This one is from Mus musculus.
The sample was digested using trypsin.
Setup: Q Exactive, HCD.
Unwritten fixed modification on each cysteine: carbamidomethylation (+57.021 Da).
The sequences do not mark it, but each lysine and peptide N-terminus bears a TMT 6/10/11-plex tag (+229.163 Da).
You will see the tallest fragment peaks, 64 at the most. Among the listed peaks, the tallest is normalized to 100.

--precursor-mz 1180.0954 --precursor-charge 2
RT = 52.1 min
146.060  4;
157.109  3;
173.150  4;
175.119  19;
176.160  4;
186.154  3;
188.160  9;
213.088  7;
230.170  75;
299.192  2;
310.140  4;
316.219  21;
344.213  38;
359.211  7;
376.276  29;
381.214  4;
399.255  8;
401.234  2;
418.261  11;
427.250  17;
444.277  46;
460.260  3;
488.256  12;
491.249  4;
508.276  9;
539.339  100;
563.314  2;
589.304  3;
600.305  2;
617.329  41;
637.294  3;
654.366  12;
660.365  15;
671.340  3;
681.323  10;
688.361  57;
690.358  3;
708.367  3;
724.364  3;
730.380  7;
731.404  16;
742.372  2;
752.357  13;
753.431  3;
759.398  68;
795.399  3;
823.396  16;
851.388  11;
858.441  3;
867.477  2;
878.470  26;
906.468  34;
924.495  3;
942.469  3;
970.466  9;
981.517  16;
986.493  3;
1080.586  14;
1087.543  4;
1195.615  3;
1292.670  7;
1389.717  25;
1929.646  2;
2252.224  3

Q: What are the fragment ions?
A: y1 +K = 376.276 | y2 +Y = 539.339 | y3 +D = 654.366 | y4 +V = 753.431 | y5 +N = 867.477 | y6 +G = 924.495 | y7 +G = 981.517 | y8 +V = 1080.586 | y9 +D = 1195.615 | y10 +P = 1292.670 | y11 +P = 1389.717 | b1 +N = 344.213 | b2 +M[Oxidation] = 491.249 | b3 +W[Trp->Kynurenin] = 681.323 | b4 +A = 752.357 | b5 +A = 823.396 | b6 +F = 970.466 | y9-H2O²⁺ = 589.304 | b2-CH4SO = 427.250 | b4-CH4SO = 688.361 | b5-CH4SO = 759.398 | b6-CH4SO = 906.468 | a1 = 316.219 | a4 = 724.364 | a5 = 795.399 | a6 = 942.469 | internal-PPD = 310.140 | intact tag = 230.170

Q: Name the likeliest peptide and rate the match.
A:
#1 NM[Oxidation]W[Trp->Kynurenin]AAFPPDVGGNVDYK (high, 90%)